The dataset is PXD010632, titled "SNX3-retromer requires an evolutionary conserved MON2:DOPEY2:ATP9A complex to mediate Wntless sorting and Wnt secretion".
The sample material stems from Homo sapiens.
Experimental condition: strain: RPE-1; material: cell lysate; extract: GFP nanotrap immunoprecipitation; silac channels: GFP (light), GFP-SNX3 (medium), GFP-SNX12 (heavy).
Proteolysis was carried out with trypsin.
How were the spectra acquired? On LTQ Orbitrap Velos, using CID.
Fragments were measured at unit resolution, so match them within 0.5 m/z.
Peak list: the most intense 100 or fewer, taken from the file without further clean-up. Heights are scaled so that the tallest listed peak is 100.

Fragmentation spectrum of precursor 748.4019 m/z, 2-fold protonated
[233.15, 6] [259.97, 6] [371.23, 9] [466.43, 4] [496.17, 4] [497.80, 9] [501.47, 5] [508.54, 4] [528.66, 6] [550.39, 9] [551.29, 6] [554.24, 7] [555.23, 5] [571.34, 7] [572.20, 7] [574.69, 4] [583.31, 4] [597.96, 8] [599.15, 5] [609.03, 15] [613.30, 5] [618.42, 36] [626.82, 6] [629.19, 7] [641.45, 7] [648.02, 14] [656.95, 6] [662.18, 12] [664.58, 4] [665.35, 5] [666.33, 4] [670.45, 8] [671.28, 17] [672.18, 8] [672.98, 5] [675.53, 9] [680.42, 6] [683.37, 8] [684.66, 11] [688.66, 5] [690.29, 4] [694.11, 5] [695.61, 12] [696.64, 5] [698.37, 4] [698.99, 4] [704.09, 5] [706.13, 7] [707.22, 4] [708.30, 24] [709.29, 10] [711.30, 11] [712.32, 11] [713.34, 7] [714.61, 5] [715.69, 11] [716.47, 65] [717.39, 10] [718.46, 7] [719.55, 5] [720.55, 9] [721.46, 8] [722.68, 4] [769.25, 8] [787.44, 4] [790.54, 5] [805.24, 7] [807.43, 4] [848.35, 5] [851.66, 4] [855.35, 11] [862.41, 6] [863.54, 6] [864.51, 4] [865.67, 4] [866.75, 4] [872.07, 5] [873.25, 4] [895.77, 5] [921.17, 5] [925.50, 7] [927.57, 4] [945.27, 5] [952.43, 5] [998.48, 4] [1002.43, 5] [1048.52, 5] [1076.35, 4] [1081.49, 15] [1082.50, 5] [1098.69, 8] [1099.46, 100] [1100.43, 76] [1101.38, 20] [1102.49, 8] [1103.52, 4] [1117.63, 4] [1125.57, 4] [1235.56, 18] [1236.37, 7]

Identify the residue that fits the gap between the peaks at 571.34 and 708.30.
The gap equals 136.96 and corresponds to histidine (H), which has a residue mass of 137.06.

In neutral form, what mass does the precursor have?
It comes to 1494.789 Da, via (m/z − 1.00728) × 2.

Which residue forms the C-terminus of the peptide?
K, that is, lysine.

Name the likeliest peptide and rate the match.
M(+15.99)IK(+8.01)PFFHSLSEK(+8.01)
Confidence in the match: 0.99

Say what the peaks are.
[(371.23, "y3+"), (550.39, "y9++"), (571.34, "y5+"), (613.30, "a5+"), (618.42, "y10++"), (671.28, "b11++"), (690.29, "y6-H2O+"), (708.30, "y6+"), (709.29, "y6+ M+1"), (855.35, "y7+"), (925.50, "b7+"), (1002.43, "y8+"), (1081.49, "y9-H2O+"), (1099.46, "y9+"), (1100.43, "y9+ M+1"), (1125.57, "b9+"), (1235.56, "y10+"), (1236.37, "y10+ M+1")]

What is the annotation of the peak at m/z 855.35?
It is y7+ at m/z 855.35: the last 7 residues (FHSLSEK), charge 1+.

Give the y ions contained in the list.
y3, y5, y6, y7, y8, y9 and y10.